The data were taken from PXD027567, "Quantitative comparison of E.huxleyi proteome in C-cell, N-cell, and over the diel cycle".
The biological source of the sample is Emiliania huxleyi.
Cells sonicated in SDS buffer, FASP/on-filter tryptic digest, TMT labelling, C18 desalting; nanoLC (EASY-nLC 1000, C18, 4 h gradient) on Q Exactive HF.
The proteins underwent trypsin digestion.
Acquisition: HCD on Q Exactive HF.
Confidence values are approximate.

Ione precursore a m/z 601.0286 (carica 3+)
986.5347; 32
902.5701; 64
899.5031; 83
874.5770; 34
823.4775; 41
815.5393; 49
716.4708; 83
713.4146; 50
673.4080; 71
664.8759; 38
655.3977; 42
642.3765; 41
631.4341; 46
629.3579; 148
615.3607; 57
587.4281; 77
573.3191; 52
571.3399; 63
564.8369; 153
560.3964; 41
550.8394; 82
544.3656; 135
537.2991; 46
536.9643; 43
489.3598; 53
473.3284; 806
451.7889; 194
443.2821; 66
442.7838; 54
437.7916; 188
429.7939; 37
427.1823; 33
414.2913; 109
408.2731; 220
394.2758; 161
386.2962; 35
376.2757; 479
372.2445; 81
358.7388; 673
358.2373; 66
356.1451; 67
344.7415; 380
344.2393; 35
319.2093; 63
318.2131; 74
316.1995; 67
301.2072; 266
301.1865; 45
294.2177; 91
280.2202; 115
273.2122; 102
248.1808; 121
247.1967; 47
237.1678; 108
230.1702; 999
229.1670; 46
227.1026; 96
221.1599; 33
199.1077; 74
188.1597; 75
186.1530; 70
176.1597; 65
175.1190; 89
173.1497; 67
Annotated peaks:
y1: 376.2757
y2: 473.3284
y2^2: 237.1678
y3: 544.3656
y4: 673.4080
y6: 899.5031
y7: 986.5347
b1: 587.4281
b1^2: 294.2177
b2: 716.4708
b2^2: 358.7388
b3: 815.5393
b3^2: 408.2731
b4: 902.5701
b4^2: 451.7889
b6^2: 564.8369
b7^2: 629.3579
b8^2: 664.8759
y4-18: 655.3977
b4-18^2: 442.7838
a4: 874.5770
int. PE-28: 199.1077
int. PE: 227.1026
int. PEE: 356.1451
int. PEEA: 427.1823
intact tag: 230.1702
Plausible peptides:
1) (tmt)-K(tmt)EVSPEEAPK(tmt), 99%
Mods: a TMT 6/10/11-plex tag on the N-terminus, a TMT 6/10/11-plex tag on K1 and a TMT 6/10/11-plex tag on K10
Molecular formula: C72[13C]12H140N15[15N]3O24
Calculated monoisotopic mass: 1800.0601 Da
Share of listed intensity explained: 61%
Bond coverage: 8 of 9
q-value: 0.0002
Stretches of unproven order: P5-E6